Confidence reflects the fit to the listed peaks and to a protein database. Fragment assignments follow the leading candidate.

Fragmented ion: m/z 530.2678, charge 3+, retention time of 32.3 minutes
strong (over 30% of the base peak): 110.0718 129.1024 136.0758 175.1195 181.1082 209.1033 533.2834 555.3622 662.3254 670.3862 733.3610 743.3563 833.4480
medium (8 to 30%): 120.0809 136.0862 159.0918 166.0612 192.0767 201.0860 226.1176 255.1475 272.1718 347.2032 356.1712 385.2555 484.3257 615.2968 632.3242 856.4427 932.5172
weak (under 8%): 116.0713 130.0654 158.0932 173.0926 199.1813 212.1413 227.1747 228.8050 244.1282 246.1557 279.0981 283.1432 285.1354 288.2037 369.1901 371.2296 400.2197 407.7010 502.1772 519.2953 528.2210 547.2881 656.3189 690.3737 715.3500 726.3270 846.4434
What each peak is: y_1-NH3 = 158.0932, immonium W = 159.0918, y_1 = 175.1195, y_2 = 246.1557, y_3 = 347.2032, b_3 = 371.2296, internal-EDEQ = 502.1772, y_4 = 533.2834, b_5 = 615.2968, y_5 = 662.3254, y_6-H2O = 715.3500, b_6-NH3 = 726.3270, y_6 = 733.3610, b_6 = 743.3563, y_7 = 846.4434, b_7 = 856.4427
Likeliest peptide: KIEDEQIAEWTAR, fairly high, 90%
PTMs: none
Monoisotopic mass: 1587.7893 Da
Precursor error: -4.8 ppm
Share of listed intensity explained: 33%
Backbone bonds with an ion: 9 of 12
Source protein: Methionine--tRNA ligase (metG, B8H5U4)
Protein's organism: Caulobacter vibrioides
Neutral mass: 1587.782 Da
Order not fixed by the main ion series: K1-E3, D4-E5
Likely also present: AHFGDKVYDAVIPR (3+, m/z 529.95): b_2 = 209.1033, y_2 = 272.1718, b_3 = 356.1712, y_3 = 385.2555, y_4 = 484.3257, b_5 = 528.2210, y_5 = 555.3622, b_6 = 656.3189, y_6 = 670.3862, y_7 = 833.4480, y_8 = 932.5172

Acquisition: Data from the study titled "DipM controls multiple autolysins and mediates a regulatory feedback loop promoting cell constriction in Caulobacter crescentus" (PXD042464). Sample from Caulobacter vibrioides. The sample: strain: NA1000 derivative; material: cells; extract: anti-FLAG co-immunoprecipitation after formaldehyde crosslinking. Enzyme used for proteolysis: trypsin. Peptides were fragmented with HCD and the spectra were recorded on Q Exactive Plus.